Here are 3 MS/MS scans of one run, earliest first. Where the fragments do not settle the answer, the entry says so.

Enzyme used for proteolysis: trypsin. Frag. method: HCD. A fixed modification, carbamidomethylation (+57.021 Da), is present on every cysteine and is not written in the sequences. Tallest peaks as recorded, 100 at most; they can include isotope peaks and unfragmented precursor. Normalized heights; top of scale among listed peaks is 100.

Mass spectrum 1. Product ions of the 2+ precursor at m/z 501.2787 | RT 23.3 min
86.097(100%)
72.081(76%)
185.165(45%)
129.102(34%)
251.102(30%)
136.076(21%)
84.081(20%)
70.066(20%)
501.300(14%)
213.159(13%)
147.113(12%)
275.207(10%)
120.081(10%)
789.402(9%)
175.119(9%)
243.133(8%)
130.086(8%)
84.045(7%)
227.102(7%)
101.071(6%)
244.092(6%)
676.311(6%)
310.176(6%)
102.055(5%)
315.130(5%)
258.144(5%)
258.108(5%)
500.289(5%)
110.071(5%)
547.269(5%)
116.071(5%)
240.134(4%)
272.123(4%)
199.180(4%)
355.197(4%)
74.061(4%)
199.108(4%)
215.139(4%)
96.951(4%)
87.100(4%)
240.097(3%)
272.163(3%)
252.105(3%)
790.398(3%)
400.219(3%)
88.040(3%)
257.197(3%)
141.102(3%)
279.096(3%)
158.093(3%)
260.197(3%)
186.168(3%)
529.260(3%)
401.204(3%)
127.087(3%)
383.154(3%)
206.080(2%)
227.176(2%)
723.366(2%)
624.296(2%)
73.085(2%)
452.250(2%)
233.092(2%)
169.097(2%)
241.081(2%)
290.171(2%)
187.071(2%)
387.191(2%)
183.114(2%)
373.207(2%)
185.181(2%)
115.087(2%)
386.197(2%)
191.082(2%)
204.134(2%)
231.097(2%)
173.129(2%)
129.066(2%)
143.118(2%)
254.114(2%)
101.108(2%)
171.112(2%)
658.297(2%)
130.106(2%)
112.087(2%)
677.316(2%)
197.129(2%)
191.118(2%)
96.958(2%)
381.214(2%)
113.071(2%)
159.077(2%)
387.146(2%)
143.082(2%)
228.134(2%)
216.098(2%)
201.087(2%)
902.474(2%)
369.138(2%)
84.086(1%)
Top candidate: VLLEEQE[+14.0157]K
Confidence: medium
Peak labels:
- 147.113: y(1)
- 290.171: y(2)
- 547.269: y(4)
- 676.311: y(5)
- 789.402: y(6)
- 902.474: y(7)
- 213.159: b(2)
- 129.102: y(1)-H2O
- 130.086: y(1)-NH3
- 272.163: y(2)-H2O
- 400.219: y(3)-H2O
- 401.204: y(3)-NH3
- 529.260: y(4)-H2O
- 658.297: y(5)-H2O
- 386.197: y(6)-H2O++
- 185.165: a(2)
- 199.180: LL-CO internal
- 215.139: LE-CO internal
- 227.176: LL internal
- 240.097: EQ-H2O internal
- 243.133: LE internal
- 254.114: QE[+14.0157]-H2O internal
- 258.108: EQ internal
- 272.123: QE[+14.0157] internal
- 72.081: Imm-V
- 84.045: Imm-E-H2O
- 84.081: Imm-K-NH3
- 86.097: Imm-L/I
- 101.071: Imm-Q
- 101.108: Imm-K
- 102.055: Imm-E
- 73.085: Imm-V iso1
- 87.100: Imm-L/I iso1
- 130.106: y(1)-H2O iso1
- 186.168: a(2) iso1
- 677.316: y(5) iso1

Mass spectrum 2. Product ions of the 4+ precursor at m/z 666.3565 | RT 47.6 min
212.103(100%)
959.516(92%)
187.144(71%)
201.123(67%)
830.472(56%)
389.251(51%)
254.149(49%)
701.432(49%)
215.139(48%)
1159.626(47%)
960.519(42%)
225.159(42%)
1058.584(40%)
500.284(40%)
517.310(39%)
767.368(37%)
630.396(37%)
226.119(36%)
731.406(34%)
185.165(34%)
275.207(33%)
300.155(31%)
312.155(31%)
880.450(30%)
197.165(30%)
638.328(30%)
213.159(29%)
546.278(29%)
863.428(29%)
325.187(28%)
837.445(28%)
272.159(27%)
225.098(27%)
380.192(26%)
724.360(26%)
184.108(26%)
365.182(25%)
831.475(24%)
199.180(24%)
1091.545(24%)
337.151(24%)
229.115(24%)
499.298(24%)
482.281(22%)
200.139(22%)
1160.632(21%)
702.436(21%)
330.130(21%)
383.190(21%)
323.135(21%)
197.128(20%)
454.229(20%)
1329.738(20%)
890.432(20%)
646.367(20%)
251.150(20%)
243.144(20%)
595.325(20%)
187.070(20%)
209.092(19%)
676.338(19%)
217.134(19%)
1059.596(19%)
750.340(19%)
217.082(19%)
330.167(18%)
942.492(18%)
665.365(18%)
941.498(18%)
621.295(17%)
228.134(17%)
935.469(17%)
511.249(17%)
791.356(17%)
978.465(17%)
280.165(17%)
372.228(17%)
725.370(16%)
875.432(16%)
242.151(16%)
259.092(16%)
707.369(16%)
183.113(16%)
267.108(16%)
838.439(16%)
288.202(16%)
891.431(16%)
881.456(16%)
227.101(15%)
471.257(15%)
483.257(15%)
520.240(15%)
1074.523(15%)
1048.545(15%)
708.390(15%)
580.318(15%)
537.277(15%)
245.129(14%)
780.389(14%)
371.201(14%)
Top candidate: ISK[+43.0058]EHLEPNLEGLTVEEAIQNKK
Confidence: medium
Runners-up: [+43.0058]-ISKEHLEPNLEGLTVEEAIQNKK (very low)
Peak labels, taking the likeliest candidate:
- 275.207: y(2)
- 389.251: y(3)
- 517.310: y(4)
- 630.396: y(5)
- 701.432: y(6)
- 830.472: y(7)
- 959.516: y(8)
- 1058.584: y(9)
- 1159.626: y(10)
- 580.318: y(10)++
- 1329.738: y(12)
- 201.123: b(2)
- 372.228: b(3)
- 638.328: b(5)
- 880.450: b(7)
- 1091.545: b(9)
- 546.278: b(9)++
- 499.298: y(4)-H2O
- 500.284: y(4)-NH3
- 941.498: y(8)-H2O
- 942.492: y(8)-NH3
- 471.257: y(8)-H2O++
- 183.113: b(2)-H2O
- 483.257: b(4)-H2O
- 621.295: b(5)-NH3
- 863.428: b(7)-NH3
- 1074.523: b(9)-NH3
- 537.277: b(9)-H2O++
- 254.149: GLT-H2O internal
- 272.159: GLT internal
- 300.155: LEG internal
- 312.155: TVE-H2O internal
- 325.187: PNL internal
- 330.130: EEA internal
- 330.167: TVE internal
- 371.201: QNK internal
- 380.192: EHL internal
- 454.229: LEPN internal
- 511.249: PNLEG internal
- 702.436: y(6) iso1
- 831.475: y(7) iso1
- 881.456: b(7) iso1
- 960.519: y(8) iso1
- 1059.596: y(9) iso1
- 1160.632: y(10) iso1

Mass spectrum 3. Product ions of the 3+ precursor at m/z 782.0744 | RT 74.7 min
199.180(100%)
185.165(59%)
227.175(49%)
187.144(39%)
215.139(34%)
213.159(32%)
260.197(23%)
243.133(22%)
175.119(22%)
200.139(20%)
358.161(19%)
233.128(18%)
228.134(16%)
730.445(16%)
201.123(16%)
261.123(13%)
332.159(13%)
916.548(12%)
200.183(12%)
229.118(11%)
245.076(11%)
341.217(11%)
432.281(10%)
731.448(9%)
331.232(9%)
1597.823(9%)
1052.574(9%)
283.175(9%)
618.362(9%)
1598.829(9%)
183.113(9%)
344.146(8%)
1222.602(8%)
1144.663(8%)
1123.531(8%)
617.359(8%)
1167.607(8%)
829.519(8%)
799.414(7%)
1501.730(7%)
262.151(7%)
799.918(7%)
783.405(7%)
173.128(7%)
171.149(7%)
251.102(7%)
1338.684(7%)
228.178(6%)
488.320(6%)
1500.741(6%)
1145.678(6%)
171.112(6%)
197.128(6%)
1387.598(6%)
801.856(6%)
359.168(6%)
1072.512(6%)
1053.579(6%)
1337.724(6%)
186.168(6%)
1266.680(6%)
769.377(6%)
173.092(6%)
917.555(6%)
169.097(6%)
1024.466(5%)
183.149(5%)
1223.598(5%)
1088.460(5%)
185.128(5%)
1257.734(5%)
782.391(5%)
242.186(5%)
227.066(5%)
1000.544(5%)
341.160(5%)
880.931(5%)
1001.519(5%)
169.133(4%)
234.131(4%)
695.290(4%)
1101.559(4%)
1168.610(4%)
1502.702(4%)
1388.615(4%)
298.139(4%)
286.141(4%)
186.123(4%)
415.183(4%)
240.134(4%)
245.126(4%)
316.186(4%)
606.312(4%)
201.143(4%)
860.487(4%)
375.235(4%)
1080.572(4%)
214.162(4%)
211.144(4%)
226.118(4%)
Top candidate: LLIEDYPYAVDGLEIWTAIK and a sodium ion in place of a proton (+21.982 Da), position not fixed by the fragments
Confidence: fairly high
Peak labels:
- 260.197: y(2)
- 331.232: y(3)
- 432.281: y(4)
- 618.362: y(5)
- 860.487: y(7)
- 1167.607: y(10)
- 1266.680: y(11)
- 1337.724: y(12)
- 1597.823: y(14)
- 799.414: y(14)++
- 227.175: b(2)
- 242.186: y(2)-H2O
- 199.180: a(2)
- 332.159: PYA internal
- 341.160: WTA-H2O internal
- 358.161: IED internal
- 359.168: WTA internal
- 200.183: a(2) iso1
- 228.178: b(2) iso1
- 799.918: y(14)++ iso1
- 1168.610: y(10) iso1
- 1598.829: y(14) iso1